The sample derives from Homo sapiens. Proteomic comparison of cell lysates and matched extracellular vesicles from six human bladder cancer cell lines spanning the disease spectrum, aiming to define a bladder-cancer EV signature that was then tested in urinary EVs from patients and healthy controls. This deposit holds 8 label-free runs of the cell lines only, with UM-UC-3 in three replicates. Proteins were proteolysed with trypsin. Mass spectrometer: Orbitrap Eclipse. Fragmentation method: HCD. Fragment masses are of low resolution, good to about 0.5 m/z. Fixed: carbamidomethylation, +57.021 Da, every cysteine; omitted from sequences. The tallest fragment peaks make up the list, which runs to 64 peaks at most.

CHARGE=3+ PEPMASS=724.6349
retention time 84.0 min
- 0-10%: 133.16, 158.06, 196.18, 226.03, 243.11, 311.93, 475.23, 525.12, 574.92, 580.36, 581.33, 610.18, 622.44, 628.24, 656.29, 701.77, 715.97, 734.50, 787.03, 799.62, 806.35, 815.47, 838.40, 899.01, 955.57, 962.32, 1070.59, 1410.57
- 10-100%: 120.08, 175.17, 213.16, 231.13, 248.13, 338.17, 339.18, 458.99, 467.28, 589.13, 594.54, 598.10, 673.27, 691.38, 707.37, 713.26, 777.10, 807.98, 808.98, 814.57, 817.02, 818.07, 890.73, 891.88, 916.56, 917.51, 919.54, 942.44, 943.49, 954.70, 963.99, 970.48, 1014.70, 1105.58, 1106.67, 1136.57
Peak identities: 175.17: y1+ +R; 338.17: y2+ +Y; 467.28: y3+ +E; 580.36: y4+ +L; 814.57: y6+ +SF; 942.44: y7+ +Q; 1105.58: y8+ +Y; 817.02: y12++; 890.73: y13++ +F; 970.48: y14++ +C; 158.06: y1-NH3+; 807.98: y12-H2O++; 120.08: Imm-F; 815.47: y6+ M+1; 943.49: y7+ M+1
Assignment: GSSCFECTHYQSFLEYR picked at isotope +1
Estimated confidence: tentative, 45%
Alternative assignments: GSSCFECTHYQ[+0.9840]SFLEYR - doubtful, 35%
Deamidation and a 13C precursor both add about 1 Da.
Source protein: Catechol O-methyltransferase (COMT, P21964) | Residues: 235-251